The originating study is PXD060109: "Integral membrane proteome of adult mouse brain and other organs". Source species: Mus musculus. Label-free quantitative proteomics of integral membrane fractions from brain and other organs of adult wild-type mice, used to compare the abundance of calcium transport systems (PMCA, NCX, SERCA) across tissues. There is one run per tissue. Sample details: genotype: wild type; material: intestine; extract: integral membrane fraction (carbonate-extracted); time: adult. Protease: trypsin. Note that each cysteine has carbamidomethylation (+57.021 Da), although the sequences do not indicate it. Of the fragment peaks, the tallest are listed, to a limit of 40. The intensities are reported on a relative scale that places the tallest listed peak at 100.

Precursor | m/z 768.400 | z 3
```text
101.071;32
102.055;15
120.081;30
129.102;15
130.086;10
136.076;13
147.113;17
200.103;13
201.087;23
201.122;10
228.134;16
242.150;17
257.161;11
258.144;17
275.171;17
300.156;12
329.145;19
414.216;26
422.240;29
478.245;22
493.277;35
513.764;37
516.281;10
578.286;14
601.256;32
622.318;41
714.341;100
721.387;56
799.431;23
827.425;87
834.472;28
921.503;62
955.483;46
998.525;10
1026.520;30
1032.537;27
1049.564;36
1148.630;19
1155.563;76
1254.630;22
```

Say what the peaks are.
101.071 is Imm-Q, 102.055 is Imm-E, 120.081 is Imm-F, 129.102 is y(1)-H2O, 130.086 is y(1)-NH3, 147.113 is y(1), 200.103 is QA internal, 201.087 is AE internal, 201.122 is SL internal, 228.134 is VQ internal, 242.150 is IQ internal, 257.161 is y(2)-H2O, 258.144 is y(2)-NH3, 275.171 is y(2), 300.156 is AEV internal, 329.145 is QAE internal, 414.216 is b(7)++, 422.240 is y(3), 478.245 is b(8)++, 493.277 is y(4), 513.764 is b(9)++, 516.281 is y(9)-H2O++, 578.286 is b(10)++, 601.256 is b(5), 622.318 is y(5), 714.341 is b(6), 721.387 is y(6), 799.431 is a(7), 827.425 is b(7), 834.472 is y(7), 921.503 is y(8), 955.483 is b(8), 998.525 is a(9), 1026.520 is b(9), 1032.537 is y(9)-NH3, 1049.564 is y(9), 1148.630 is y(10), 1155.563 is b(10), 1254.630 is b(11)

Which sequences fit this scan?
{"REGEELIQAEVQSLVEAFQK": "near certain, 99%"}

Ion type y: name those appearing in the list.
y1, y2, y3, y4, y5, y6, y7, y8, y9 and y10.

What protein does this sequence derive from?
Cytochrome P450 2S1 (Cyp2s1, Q9DBX6), residues 144 to 163.

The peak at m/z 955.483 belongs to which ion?
m/z 955.483 corresponds to b(8), i.e. the first 8 residues (REGEELIQ), charge 1+.